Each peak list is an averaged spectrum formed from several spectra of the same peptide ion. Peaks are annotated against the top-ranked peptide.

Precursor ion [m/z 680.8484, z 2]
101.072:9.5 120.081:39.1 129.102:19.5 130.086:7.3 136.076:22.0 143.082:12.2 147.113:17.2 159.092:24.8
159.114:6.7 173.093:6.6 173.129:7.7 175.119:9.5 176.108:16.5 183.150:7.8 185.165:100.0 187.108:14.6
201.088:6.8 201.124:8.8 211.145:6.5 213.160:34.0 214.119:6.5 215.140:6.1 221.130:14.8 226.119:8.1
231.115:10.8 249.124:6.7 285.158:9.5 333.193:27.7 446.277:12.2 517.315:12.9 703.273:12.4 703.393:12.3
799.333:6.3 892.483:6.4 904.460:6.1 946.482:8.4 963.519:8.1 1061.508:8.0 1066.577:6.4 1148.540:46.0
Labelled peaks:
147.113: y1 +K
333.193: y2 +W
446.277: y3 +I
517.315: y4 +A
703.393: y5 +W
946.482: y7 +NE
1061.508: y8 +D
1148.540: y9 +S
213.160: b2 +VL
129.102: y1-H2O
130.086: y1-NH3
185.165: a2
173.129: internal LS-CO
201.124: internal LS
159.092: immonium W
Putative IDs:
1. VLSDNEWAIWK	secure
Mods: none
Elemental formula: C64H93N15O18
Share of listed intensity explained: 57%
Bond coverage: 8 of 10
From protein: Holo-[acyl-carrier-protein] synthase (acpS, P24224)
Protein positions: 31-41
Species: Escherichia coli

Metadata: Taxon: Escherichia coli. Dissociation method: HCD.